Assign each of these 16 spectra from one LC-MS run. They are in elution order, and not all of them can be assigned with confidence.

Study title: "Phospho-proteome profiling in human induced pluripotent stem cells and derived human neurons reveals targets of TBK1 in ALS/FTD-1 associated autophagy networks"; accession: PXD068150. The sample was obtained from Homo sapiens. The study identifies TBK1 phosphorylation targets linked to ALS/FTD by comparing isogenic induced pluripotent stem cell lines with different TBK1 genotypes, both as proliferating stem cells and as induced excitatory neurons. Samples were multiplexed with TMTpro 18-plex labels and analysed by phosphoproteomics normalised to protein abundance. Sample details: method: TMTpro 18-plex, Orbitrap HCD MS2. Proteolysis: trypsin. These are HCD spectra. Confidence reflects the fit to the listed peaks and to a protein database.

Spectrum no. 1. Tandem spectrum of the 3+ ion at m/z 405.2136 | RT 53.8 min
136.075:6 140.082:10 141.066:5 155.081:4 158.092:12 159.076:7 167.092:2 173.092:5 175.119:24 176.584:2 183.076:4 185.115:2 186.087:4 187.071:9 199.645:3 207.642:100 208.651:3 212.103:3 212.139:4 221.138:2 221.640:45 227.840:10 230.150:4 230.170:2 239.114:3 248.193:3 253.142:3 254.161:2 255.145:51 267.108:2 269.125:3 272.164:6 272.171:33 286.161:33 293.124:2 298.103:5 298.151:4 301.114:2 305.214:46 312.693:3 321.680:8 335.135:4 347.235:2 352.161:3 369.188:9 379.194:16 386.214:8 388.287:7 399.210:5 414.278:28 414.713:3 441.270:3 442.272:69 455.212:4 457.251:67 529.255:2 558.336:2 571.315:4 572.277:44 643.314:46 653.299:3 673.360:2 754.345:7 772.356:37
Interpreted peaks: 442.272 -> b1, 457.251 -> y4, 255.145 -> y2-NH3, 643.314 -> y6, 305.214 -> cleaved tag, 221.640 -> b1++, 572.277 -> y5, 772.356 -> y7, 272.171 -> y2, 286.161 -> b2++, 414.278 -> a1, 175.119 -> y1, 379.194 -> b4++, 158.092 -> y1-NH3, 369.188 -> y3-NH3, 187.071 -> internal-AD, 321.680 -> b3++, 386.214 -> y3, 159.076 -> internal-AD-CO, 754.345 -> y7-H2O, 399.210 -> precursor-H2O+++, 571.315 -> b2, 186.087 -> internal-AN, 414.713 -> b5++, 212.103 -> internal-NP, 254.161 -> y2-H2O, 301.114 -> internal-DAN
Putative IDs:
- (tmtpro)-HEADANPR: 0.99
Protein's organism: Homo sapiens

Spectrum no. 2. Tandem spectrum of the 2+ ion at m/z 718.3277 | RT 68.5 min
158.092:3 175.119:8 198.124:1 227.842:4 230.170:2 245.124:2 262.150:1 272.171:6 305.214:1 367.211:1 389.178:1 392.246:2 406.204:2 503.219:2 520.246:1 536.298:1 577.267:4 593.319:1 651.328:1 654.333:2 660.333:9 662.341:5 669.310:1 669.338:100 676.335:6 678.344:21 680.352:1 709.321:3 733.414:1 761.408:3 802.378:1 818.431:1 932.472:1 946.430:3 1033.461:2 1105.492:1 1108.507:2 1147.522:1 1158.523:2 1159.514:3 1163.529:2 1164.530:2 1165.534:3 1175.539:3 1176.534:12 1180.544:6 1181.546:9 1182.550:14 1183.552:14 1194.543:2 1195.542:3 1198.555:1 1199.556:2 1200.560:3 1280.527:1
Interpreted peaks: 669.338 -> precursor-H3PO4++, 175.119 -> y1, 676.335 -> y7, 662.341 -> b5-H3PO4, 577.267 -> y6, 158.092 -> y1-NH3, 709.321 -> precursor-H2O++, 761.408 -> b6-H3PO4, 946.430 -> y11-H3PO4, 406.204 -> y4, 245.124 -> y2-NH3, 392.246 -> b1, 503.219 -> y5-NH3, 818.431 -> b7-H3PO4, 802.378 -> y9-H3PO4, 593.319 -> b4, 305.214 -> cleaved tag, 520.246 -> y5, 932.472 -> b8-H3PO4, 262.150 -> y2, 536.298 -> b3, 389.178 -> y4-NH3
Putative IDs:
- (tmtpro)-SGSGS(ph)VGNGSSR: 0.99
Protein's organism: Homo sapiens

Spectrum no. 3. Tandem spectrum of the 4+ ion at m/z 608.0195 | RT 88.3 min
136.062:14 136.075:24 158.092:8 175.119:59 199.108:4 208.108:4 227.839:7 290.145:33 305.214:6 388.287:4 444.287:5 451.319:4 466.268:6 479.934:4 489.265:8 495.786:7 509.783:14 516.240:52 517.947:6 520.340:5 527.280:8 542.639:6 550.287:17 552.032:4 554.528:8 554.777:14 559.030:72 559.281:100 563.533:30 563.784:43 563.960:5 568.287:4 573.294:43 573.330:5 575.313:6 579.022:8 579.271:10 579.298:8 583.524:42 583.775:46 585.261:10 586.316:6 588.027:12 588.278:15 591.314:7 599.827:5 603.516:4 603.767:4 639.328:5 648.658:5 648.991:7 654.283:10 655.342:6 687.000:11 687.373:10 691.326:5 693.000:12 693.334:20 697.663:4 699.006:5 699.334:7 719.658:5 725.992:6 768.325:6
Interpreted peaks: 175.119 -> y1, 516.240 -> y4, 583.775 -> precursor-H3PO4++++ iso1, 583.524 -> precursor-H3PO4++++, 290.145 -> y2, 136.075 -> immonium Y, 509.783 -> b6++, 585.261 -> y5-H3PO4, 687.373 -> b3-NH3, 489.265 -> b9+++, 158.092 -> y1-NH3, 527.280 -> b10+++, 591.314 -> b7++, 466.268 -> b5++, 655.342 -> b8++, 305.214 -> cleaved tag, 573.330 -> b2-NH3, 603.767 -> precursor-NH3++++, 603.516 -> precursor-H2O++++
Putative IDs:
- (tmtpro)-RENLNSYQRNS(ph)S(ph)PEDR: 0.95
Protein's organism: Homo sapiens

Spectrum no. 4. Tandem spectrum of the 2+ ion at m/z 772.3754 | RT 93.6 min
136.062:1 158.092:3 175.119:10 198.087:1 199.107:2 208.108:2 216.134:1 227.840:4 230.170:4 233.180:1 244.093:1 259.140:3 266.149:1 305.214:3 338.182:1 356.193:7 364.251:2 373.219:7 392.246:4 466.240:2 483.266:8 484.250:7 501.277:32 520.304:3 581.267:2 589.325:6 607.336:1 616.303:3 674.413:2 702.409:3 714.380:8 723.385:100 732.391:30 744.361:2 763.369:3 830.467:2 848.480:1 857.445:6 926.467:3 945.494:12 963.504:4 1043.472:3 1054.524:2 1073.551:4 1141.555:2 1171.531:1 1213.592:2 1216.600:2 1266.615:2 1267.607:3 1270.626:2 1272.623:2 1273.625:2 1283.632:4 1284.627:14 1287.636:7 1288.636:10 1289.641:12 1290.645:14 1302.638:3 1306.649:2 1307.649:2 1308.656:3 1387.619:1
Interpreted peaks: 723.385 -> precursor-H3PO4++, 501.277 -> y4, 945.494 -> b6-H3PO4, 175.119 -> y1, 483.266 -> y4-H2O, 356.193 -> y3-NH3, 373.219 -> y3, 484.250 -> y4-NH3, 589.325 -> b3-H3PO4, 857.445 -> y7, 1073.551 -> b7-H3PO4, 392.246 -> b1, 702.409 -> b4-H3PO4, 616.303 -> y5, 1043.472 -> b6, 158.092 -> y1-NH3, 520.304 -> b2, 763.369 -> precursor-H2O++, 259.140 -> y2-NH3, 926.467 -> y8-H3PO4, 305.214 -> cleaved tag, 744.361 -> y6, 830.467 -> b5-H3PO4, 199.107 -> internal-PT, 1054.524 -> y9-H3PO4, 364.251 -> a1, 244.093 -> internal-QD, 1171.531 -> b7
Putative IDs:
- (tmtpro)-SQS(ph)LQDQPTR: 0.99
Protein's organism: Homo sapiens

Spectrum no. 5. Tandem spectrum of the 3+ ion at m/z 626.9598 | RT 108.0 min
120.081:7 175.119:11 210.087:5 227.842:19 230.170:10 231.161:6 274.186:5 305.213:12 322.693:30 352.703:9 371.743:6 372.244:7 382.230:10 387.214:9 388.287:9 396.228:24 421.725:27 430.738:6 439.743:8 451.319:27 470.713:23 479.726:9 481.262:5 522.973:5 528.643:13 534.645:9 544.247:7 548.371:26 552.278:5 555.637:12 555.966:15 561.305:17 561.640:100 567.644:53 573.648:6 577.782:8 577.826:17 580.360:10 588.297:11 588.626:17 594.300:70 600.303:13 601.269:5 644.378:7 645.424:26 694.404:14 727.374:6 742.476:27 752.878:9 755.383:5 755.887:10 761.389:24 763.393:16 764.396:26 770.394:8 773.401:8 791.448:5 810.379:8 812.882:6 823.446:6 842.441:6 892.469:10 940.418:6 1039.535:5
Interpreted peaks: 594.300 -> precursor-H3PO4+++, 322.693 -> b3-H3PO4++, 451.319 -> y1, 396.228 -> b4-H3PO4++, 694.404 -> y3, 305.213 -> cleaved tag, 892.469 -> y5-H3PO4, 580.360 -> y2, 479.726 -> b5-H3PO4++, 644.378 -> b3-H3PO4, 120.081 -> immonium F, 544.247 -> b6-H3PO4++, 823.446 -> y4, 231.161 -> b1++, 601.269 -> b7-H3PO4++, 791.448 -> b4-H3PO4, 1039.535 -> y6-H3PO4
Putative IDs:
- (tmtpro)-RNS(ph)FS(ph)ENEK(tmtpro): 0.99
Protein's organism: Homo sapiens

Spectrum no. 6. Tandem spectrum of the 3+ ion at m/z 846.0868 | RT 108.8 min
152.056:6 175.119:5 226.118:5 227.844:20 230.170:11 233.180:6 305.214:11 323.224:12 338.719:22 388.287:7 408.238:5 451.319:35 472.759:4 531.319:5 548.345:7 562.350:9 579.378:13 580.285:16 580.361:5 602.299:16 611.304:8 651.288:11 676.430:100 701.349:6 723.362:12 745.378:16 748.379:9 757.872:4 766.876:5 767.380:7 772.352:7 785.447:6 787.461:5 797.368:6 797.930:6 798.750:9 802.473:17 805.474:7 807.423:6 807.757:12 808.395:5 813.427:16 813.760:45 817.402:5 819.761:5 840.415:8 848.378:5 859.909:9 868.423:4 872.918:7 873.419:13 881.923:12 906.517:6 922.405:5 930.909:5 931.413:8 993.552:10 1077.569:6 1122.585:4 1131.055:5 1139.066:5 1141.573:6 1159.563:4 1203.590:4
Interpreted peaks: 676.430 -> y3, 813.760 -> precursor-H3PO4+++ iso1, 451.319 -> y1, 338.719 -> y3++, 602.299 -> b9-H3PO4++, 813.427 -> precursor-H3PO4+++, 579.378 -> y2, 723.362 -> b11-H3PO4++, 881.923 -> b14-H3PO4++, 305.214 -> cleaved tag, 651.288 -> b9++, 993.552 -> y6, 562.350 -> y2-NH3, 840.415 -> precursor-NH3+++, 931.413 -> b14++ iso1, 772.352 -> b11++, 548.345 -> b2, 805.474 -> y4, 767.380 -> b12-H3PO4++ iso1, 906.517 -> y5, 930.909 -> b14++, 766.876 -> b12-H3PO4++, 531.319 -> b2-NH3, 787.461 -> y4-H2O, 408.238 -> b5-H3PO4++, 226.118 -> internal-PQ, 922.405 -> b14-NH3++, 817.402 -> b13-H3PO4++, 472.759 -> b6-H3PO4++, 1203.590 -> b9-H3PO4, 1122.585 -> y7
Putative IDs:
- (tmtpro)-SRPTS(ph)EGSDIESTEPQK(tmtpro): 0.75
- (tmtpro)-SRPT(ph)SEGSDIESTEPQK(tmtpro): 0.25
Positional isomers that this scan does not fully resolve.
Protein's organism: Homo sapiens

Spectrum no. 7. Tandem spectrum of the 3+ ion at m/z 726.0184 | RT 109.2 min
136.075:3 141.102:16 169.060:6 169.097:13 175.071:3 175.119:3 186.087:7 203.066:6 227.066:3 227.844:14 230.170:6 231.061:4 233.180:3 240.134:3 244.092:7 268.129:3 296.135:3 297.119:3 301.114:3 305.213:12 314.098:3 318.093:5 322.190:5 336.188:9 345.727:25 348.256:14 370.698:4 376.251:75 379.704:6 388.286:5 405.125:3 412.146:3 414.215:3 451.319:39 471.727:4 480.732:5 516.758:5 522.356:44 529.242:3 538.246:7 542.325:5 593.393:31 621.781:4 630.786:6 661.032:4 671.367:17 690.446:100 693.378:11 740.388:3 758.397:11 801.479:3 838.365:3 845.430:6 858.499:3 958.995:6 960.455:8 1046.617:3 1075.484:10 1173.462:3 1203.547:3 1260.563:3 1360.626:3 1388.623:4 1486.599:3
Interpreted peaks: 690.446 -> y4, 376.251 -> b1, 522.356 -> y2, 451.319 -> y1, 593.393 -> y3, 345.727 -> y4++, 671.367 -> b4-H3PO4, 141.102 -> internal-PA-CO, 348.256 -> a1, 169.097 -> internal-PA, 305.213 -> cleaved tag, 758.397 -> b5-H3PO4, 1075.484 -> b8-H3PO4, 960.455 -> b7-H3PO4, 244.092 -> internal-DQ, 186.087 -> internal-QG, 845.430 -> b6-H3PO4, 203.066 -> internal-SD, 542.325 -> b3-H3PO4, 318.093 -> internal-SDD, 1388.623 -> b11-H3PO4, 231.061 -> internal-DD, 301.114 -> internal-DQG, 801.479 -> y5-NH3, 1203.547 -> b9-H3PO4, 1173.462 -> b8, 838.365 -> b5-H2O, 240.134 -> internal-PAA, 1260.563 -> b10-H3PO4, 405.125 -> internal-SSDD, 1486.599 -> b11, 858.499 -> y6-NH3, 175.071 -> internal-SS
Putative IDs:
- (tmtpro)-APS(ph)ESSDDQGQPAAK(tmtpro): 0.99
Protein's organism: Homo sapiens

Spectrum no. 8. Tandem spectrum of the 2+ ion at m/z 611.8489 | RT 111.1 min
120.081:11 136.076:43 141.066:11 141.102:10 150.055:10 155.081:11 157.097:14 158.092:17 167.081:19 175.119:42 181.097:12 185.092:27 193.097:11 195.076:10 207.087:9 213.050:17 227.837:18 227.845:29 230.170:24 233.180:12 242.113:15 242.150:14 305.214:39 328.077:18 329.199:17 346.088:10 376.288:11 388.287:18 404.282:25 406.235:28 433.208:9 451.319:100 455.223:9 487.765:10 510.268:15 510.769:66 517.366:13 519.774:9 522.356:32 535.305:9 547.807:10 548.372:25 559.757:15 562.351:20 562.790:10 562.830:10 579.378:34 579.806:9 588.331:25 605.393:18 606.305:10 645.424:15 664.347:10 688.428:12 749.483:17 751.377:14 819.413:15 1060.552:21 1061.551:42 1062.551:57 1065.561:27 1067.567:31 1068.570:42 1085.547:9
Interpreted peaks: 175.119 -> y1, 305.214 -> cleaved tag, 404.282 -> b1, 158.092 -> y1-NH3, 645.424 -> b3, 819.413 -> y7, 517.366 -> b2, 376.288 -> a1
Putative IDs:
- (tmtpro)-VLQVSC(cam)GR: 0.90
Protein's organism: Homo sapiens

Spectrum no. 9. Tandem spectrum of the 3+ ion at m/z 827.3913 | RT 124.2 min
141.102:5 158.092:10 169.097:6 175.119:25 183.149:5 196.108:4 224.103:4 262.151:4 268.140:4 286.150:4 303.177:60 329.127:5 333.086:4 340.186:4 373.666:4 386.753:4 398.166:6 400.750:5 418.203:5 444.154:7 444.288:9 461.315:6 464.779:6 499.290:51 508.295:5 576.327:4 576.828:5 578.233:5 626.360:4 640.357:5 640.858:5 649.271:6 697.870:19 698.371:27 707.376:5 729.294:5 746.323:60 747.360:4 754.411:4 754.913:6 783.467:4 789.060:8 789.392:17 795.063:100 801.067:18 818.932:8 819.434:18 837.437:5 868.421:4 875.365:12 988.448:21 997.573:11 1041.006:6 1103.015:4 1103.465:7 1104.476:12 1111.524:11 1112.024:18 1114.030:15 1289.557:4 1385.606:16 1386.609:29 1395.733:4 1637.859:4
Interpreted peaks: 303.177 -> y3, 746.323 -> y7, 499.290 -> b7-H3PO4++, 698.371 -> b11-H3PO4++ iso1, 175.119 -> y1, 988.448 -> y9, 697.870 -> b11-H3PO4++, 1385.606 -> y13, 875.365 -> y8, 997.573 -> b7-H3PO4, 158.092 -> y1-NH3, 818.932 -> b13-H3PO4++, 444.154 -> internal-PAC(cam)D, 461.315 -> b1, 169.097 -> internal-PA, 754.913 -> b12-H3PO4++ iso1, 649.271 -> y6, 398.166 -> internal-PGQD, 464.779 -> b6++, 400.750 -> b4++, 141.102 -> internal-PA-CO, 578.233 -> y5, 640.858 -> b10-H3PO4++ iso1, 640.357 -> b10-H3PO4++, 329.127 -> internal-PAC(cam), 729.294 -> y7-NH3, 576.828 -> b9-H3PO4++ iso1, 418.203 -> y4, 783.467 -> b4-NH3, 340.186 -> internal-PLE, 373.666 -> y7++, 754.411 -> b12-H3PO4++, 576.327 -> b9-H3PO4++, 333.086 -> internal-C(cam)DG, 286.150 -> y3-NH3
Putative IDs:
- (tmtpro)-RPLEAGS(ph)PGQDLEPAC(cam)DGAR: 0.99
Protein's organism: Homo sapiens

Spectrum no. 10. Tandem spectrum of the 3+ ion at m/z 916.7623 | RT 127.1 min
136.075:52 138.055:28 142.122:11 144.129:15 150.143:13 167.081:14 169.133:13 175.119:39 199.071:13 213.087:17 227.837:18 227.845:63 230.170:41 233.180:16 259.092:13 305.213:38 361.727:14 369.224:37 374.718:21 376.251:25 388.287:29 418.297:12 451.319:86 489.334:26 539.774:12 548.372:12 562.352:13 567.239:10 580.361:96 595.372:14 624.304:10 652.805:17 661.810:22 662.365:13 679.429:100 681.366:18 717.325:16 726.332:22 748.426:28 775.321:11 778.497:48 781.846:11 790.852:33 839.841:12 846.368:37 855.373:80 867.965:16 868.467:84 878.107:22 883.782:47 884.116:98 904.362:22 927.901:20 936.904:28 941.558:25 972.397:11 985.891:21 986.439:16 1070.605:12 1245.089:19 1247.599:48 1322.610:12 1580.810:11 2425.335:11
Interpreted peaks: 679.429 -> y3, 580.361 -> y2, 451.319 -> y1, 855.373 -> b13-H3PO4++, 136.075 -> immonium Y, 778.497 -> y4, 305.213 -> cleaved tag, 790.852 -> b12-H3PO4++, 748.426 -> b4, 936.904 -> b14-H3PO4++, 941.558 -> y5, 726.332 -> b11-H3PO4++, 904.362 -> b13++, 661.810 -> b10-H3PO4++, 374.718 -> b4++, 985.891 -> b14++, 986.439 -> b15-H3PO4++, 259.092 -> internal-EE, 562.352 -> y2-H2O, 539.774 -> b8-H3PO4++, 839.841 -> b12++, 1070.605 -> y6, 1322.610 -> b10-H3PO4, 775.321 -> b11++
Putative IDs:
- (tmtpro)-RTADSSSS(ph)EDEEEYVVEK(tmtpro): 0.40
- (tmtpro)-RTADSSS(ph)SEDEEEYVVEK(tmtpro): 0.25
- (tmtpro)-RTADSS(ph)SSEDEEEYVVEK(tmtpro): 0.15
- (tmtpro)-RTADS(ph)SSSEDEEEYVVEK(tmtpro): 0.15
Positional isomers that this scan does not fully resolve.
Protein's organism: Homo sapiens

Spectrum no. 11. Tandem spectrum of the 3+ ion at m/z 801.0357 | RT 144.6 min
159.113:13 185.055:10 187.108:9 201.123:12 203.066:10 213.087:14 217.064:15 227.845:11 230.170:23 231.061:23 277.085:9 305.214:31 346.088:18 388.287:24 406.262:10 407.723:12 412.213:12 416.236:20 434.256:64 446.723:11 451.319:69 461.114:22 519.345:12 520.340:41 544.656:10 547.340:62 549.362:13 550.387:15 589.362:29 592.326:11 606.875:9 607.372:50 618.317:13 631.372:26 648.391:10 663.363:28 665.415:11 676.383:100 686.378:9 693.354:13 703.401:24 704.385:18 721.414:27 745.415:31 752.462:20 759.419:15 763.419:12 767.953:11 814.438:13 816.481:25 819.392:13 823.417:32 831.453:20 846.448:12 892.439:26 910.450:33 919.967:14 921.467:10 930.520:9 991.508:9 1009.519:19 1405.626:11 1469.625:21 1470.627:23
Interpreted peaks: 676.383 -> b3, 451.319 -> y1, 434.256 -> b1, 547.340 -> b2, 607.372 -> y3-H3PO4, 520.340 -> y2-H3PO4, 910.450 -> b5, 823.417 -> b4, 305.214 -> cleaved tag, 721.414 -> y4-H3PO4, 892.439 -> b5-H2O, 231.061 -> internal-DD, 1470.627 -> b10 iso1, 461.114 -> internal-DDDD, 1469.625 -> b10, 1009.519 -> b6, 346.088 -> internal-DDD, 759.419 -> b4-CH4SO, 159.113 -> internal-SV-CO, 819.392 -> y4, 618.317 -> y2, 846.448 -> b5-CH4SO, 519.345 -> a2, 1405.626 -> b10-CH4SO, 648.391 -> a3, 406.262 -> a1, 203.066 -> internal-DD-CO, 187.108 -> internal-SV, 991.508 -> b6-H2O, 277.085 -> internal-EM(ox)
Putative IDs:
- (tmtpro)-EIEM(ox)SVDDDDINSS(ph)K(tmtpro): 0.99
Protein's organism: Homo sapiens

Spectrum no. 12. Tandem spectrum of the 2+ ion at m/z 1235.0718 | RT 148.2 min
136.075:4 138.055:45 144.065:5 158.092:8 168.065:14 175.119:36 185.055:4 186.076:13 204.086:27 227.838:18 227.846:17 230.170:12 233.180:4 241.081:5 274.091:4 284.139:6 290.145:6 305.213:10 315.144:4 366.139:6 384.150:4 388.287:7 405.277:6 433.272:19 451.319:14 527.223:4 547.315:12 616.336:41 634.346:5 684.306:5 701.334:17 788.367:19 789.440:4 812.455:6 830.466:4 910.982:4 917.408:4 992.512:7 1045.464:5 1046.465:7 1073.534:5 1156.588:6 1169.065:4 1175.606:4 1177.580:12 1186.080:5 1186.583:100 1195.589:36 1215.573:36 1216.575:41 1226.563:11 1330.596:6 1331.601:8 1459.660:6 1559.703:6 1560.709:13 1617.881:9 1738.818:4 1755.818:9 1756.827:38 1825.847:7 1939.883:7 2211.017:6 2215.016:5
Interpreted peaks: 1216.575 -> y10 iso1, 616.336 -> b3-H3PO4, 1215.573 -> y10, 175.119 -> y1, 788.367 -> y6, 433.272 -> b1, 701.334 -> y5, 547.315 -> b2, 1226.563 -> precursor-NH3++, 305.213 -> cleaved tag, 1755.818 -> y15, 1331.601 -> y11 iso1, 158.092 -> y1-NH3, 1046.465 -> y8 iso1, 405.277 -> a1, 812.455 -> b5-H3PO4, 1330.596 -> y11, 1559.703 -> y13, 1156.588 -> b8-H3PO4, 290.145 -> y2, 1045.464 -> y8, 684.306 -> y5-NH3, 1186.080 -> precursor-H3PO4++, 527.223 -> internal-PWQD, 917.408 -> y7
Putative IDs:
- (tmtpro)-QNS(ph)PVTQDGIQESPWQDR: 0.95
Protein's organism: Homo sapiens

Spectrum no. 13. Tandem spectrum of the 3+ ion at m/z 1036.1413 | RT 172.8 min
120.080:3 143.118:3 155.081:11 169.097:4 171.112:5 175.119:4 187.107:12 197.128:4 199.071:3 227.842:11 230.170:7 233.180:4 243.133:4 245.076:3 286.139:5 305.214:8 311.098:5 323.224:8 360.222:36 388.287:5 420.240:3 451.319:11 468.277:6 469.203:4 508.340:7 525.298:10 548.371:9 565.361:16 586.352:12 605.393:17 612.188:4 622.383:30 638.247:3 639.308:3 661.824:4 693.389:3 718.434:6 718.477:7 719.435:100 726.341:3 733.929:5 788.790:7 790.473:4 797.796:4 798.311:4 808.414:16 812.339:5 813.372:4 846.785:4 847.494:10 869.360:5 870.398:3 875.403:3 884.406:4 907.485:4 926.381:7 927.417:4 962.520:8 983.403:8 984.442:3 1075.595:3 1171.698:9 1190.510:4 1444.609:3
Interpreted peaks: 605.393 -> y3, 586.352 -> y9++, 451.319 -> y1, 548.371 -> y2, 1171.698 -> y9, 305.214 -> cleaved tag, 718.477 -> y4, 733.929 -> y12++, 1190.510 -> b8-H3PO4, 875.403 -> b5-H3PO4, 420.240 -> b1
Putative IDs:
- (tmtpro)-DEEQS(ph)EADAGS(ph)GPPTPGPTTLGPK(tmtpro): 0.75
- (tmtpro)-DEEQS(ph)EADAGSGPPT(ph)PGPTTLGPK(tmtpro): 0.15
Positional isomers that this scan does not fully resolve.
Protein's organism: Homo sapiens

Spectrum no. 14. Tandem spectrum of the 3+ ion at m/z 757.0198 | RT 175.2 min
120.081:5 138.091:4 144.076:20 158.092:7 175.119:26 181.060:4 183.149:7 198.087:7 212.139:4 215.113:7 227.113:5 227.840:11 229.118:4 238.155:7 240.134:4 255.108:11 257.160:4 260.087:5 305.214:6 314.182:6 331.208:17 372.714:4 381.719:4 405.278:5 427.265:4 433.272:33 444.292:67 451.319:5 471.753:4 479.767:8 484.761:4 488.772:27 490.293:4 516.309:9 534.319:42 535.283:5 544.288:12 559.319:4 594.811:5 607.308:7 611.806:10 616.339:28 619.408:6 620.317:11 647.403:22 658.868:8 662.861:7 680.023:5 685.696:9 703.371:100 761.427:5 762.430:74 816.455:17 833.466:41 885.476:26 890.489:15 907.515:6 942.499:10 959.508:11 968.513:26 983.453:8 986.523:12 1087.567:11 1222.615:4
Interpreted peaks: 703.371 -> y7, 762.430 -> b4, 444.292 -> y4, 534.319 -> b2, 833.466 -> b5, 433.272 -> b1, 616.339 -> y6, 885.476 -> y9-H3PO4, 175.119 -> y1, 647.403 -> b3, 331.208 -> y3, 816.455 -> y8, 890.489 -> b6, 986.523 -> y10-H3PO4, 1087.567 -> b8-H3PO4, 959.508 -> b7-H3PO4, 516.309 -> b2-H2O, 983.453 -> y9, 158.092 -> y1-NH3, 314.182 -> y3-NH3, 305.214 -> cleaved tag, 619.408 -> a3, 260.087 -> internal-SGD, 405.278 -> a1, 229.118 -> internal-LD, 559.319 -> y5, 427.265 -> y4-NH3, 257.160 -> y2-NH3
Putative IDs:
- (tmtpro)-QTLDAGS(ph)QTS(ph)ISGDIGVR: 0.99
Protein's organism: Homo sapiens

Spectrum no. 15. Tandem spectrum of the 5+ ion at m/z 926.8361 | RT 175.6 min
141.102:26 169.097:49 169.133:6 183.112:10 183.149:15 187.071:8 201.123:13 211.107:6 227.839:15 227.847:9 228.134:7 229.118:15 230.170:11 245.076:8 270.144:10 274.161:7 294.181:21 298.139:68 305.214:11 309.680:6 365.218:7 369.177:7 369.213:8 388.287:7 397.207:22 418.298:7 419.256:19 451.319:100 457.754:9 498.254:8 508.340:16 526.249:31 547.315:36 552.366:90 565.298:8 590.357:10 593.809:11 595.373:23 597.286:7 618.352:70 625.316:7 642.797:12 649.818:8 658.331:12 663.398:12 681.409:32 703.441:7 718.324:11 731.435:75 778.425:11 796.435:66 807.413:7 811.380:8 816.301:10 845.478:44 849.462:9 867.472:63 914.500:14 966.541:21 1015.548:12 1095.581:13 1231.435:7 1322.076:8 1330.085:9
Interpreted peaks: 451.319 -> y1, 552.366 -> y2, 731.435 -> b4, 618.352 -> b3, 298.139 -> internal-PAE, 796.435 -> y4, 867.472 -> y5, 169.097 -> internal-AP, 845.478 -> b5, 547.315 -> b2, 681.409 -> y3, 526.249 -> internal-PAEVE, 141.102 -> internal-AP-CO, 397.207 -> internal-PAEV, 966.541 -> y6, 419.256 -> b1, 229.118 -> internal-EV, 914.500 -> b6-H3PO4, 201.123 -> internal-EV-CO, 1095.581 -> y7, 1015.548 -> b7-H3PO4, 663.398 -> y3-H2O, 778.425 -> y4-H2O, 305.214 -> cleaved tag, 590.357 -> a3, 270.144 -> internal-PTA, 849.462 -> y5-H2O, 1330.085 -> b23-H3PO4++, 187.071 -> internal-GE, 245.076 -> internal-DE, 625.316 -> internal-PAEVEV, 369.177 -> internal-APAE, 228.134 -> internal-LN, 703.441 -> a4, 211.107 -> internal-EV-H2O
Putative IDs:
- (tmtpro)-NQALNS(ph)TNGELNADDPTAGHS(ph)NAPITAPAEVEVADETK(tmtpro): 0.55
- (tmtpro)-NQALNS(ph)TNGELNADDPT(ph)AGHSNAPITAPAEVEVADETK(tmtpro): 0.25
- (tmtpro)-NQALNS(ph)TNGELNADDPTAGHSNAPIT(ph)APAEVEVADETK(tmtpro): 0.05
Positional isomers that this scan does not fully resolve.
Protein's organism: Homo sapiens

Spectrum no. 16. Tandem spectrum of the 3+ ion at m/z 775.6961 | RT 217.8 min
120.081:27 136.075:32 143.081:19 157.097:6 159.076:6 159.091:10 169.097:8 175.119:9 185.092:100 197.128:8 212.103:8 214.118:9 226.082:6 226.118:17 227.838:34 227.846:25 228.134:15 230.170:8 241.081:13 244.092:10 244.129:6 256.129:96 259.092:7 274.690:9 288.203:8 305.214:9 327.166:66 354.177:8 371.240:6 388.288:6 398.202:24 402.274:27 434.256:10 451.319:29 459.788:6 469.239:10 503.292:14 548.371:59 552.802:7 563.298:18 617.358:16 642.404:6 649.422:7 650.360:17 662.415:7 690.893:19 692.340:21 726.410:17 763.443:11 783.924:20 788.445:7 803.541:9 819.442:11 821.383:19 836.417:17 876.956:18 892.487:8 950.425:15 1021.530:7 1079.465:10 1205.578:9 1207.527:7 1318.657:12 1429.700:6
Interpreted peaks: 185.092 -> b2, 256.129 -> b3, 327.166 -> b4, 120.081 -> immonium F, 398.202 -> b5, 143.081 -> internal-AA, 650.360 -> y5, 836.417 -> y14-H3PO4++, 226.118 -> internal-PQ, 228.134 -> a3, 503.292 -> y4, 241.081 -> internal-EE-H2O, 1318.657 -> y11-H3PO4, 763.443 -> y6, 1205.578 -> y10-H3PO4, 214.118 -> internal-AAA, 175.119 -> y1, 288.203 -> y2, 169.097 -> internal-AP, 892.487 -> y7, 354.177 -> internal-PQQ, 1021.530 -> y8, 259.092 -> internal-EE, 159.076 -> internal-AS, 157.097 -> a2
Putative IDs:
- (ac)-AAAAASAPQQLS(ph)DEELFSQLR: 0.98
Protein's organism: Homo sapiens